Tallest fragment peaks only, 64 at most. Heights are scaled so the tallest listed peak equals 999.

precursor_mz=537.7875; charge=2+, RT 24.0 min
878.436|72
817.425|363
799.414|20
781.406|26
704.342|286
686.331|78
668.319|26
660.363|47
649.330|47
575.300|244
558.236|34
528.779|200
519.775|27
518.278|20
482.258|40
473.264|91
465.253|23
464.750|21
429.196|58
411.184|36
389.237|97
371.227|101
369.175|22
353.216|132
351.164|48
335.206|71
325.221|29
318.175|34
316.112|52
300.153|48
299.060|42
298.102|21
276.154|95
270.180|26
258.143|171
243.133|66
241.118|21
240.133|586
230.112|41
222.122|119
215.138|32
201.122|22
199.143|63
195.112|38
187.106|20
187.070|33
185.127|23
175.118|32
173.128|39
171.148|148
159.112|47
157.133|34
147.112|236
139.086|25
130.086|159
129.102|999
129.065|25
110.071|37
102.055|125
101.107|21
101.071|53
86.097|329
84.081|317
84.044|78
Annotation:
mz,ion
147.112,y1
276.154,y2
389.237,y3
518.278,y4
575.300,y5
704.342,y6
817.425,y7
473.264,y8++
258.143,b2
371.227,b3
686.331,b6
799.414,b7
129.102,y1-H2O
130.086,y1-NH3
464.750,y8-NH3++
240.133,b2-H2O
241.118,b2-NH3
353.216,b3-H2O
482.258,b4-H2O
668.319,b6-H2O
781.406,b7-H2O
102.055,a1
528.779,parent-H2O++
187.070,internal EG
215.138,internal IE-CO
243.133,internal IE
298.102,internal EGE-H2O
300.153,internal IEG
316.112,internal EGE
429.196,internal IEGE
84.044,immonium E-H2O
84.081,immonium K-NH3
86.097,immonium L/I
101.107,immonium K
465.253,y8-NH3++ iso1
Interpretation: EKIEGELEK [99%]
Modified residues: none; Theoretical neutral mass: 1073.5605 Da; Error: -0.0 ppm; Explained intensity: 80%; Backbone bonds with an ion: 8 of 8; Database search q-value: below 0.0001; Source protein: Tyrosine 3-monooxygenase/tryptophan 5-monooxygenase activation protein, beta polypeptide like (LOC115567184, A0A671V5M6); Observed mass: 1073.560 Da; Stretches of unproven order: none

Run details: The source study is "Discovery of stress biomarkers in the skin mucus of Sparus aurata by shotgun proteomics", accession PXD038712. The sample was prepared from Sparus aurata. Sample details: material: skin mucus; treatment: hypoxia. The protein sample was treated with trypsin for digestion. MS/MS acquired on Q Exactive.